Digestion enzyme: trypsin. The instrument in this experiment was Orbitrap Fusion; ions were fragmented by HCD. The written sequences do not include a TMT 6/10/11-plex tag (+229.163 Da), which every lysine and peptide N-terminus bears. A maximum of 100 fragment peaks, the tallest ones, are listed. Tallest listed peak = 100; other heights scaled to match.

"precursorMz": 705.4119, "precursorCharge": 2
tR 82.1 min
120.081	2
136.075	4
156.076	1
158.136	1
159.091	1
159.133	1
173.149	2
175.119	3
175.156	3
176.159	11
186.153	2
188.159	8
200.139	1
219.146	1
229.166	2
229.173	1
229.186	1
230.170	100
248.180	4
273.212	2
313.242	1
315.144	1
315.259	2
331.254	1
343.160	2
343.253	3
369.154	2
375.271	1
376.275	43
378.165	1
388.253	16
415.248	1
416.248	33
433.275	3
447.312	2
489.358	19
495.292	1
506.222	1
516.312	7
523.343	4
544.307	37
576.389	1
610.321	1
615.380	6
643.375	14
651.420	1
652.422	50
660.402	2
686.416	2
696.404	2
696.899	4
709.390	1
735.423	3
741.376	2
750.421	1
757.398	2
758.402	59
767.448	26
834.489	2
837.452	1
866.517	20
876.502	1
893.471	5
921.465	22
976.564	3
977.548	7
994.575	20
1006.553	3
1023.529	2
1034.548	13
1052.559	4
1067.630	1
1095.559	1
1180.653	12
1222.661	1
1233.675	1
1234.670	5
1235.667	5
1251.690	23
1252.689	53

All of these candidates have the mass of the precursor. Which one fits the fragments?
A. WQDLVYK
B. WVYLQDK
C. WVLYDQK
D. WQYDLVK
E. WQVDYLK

E, namely WQVDYLK. Matched b and y ions by option: 6 for A, 4 for B, 4 for C, 6 for D and 12 for E.

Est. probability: 99%
Peak labels:
230.170: whole tag
758.402: b4+
652.422: y3+
376.275: y1+
544.307: b2+
416.248: b1+
767.448: y4+
921.465: b5+
866.517: y5+
994.575: y6+
489.358: y2+
388.253: a1+
643.375: b3+
1034.548: b6+
516.312: a2+
977.548: y6-NH3+
615.380: a3+
893.471: a5+
696.899: prec-NH3++
136.075: Y immonium
976.564: y6-H2O+
1006.553: a6+
696.404: prec-H2O++
343.160: int. QVD
741.376: b4-NH3+
750.421: y4-NH3+
378.165: int. VDY
506.222: int. QVDY
159.091: W immonium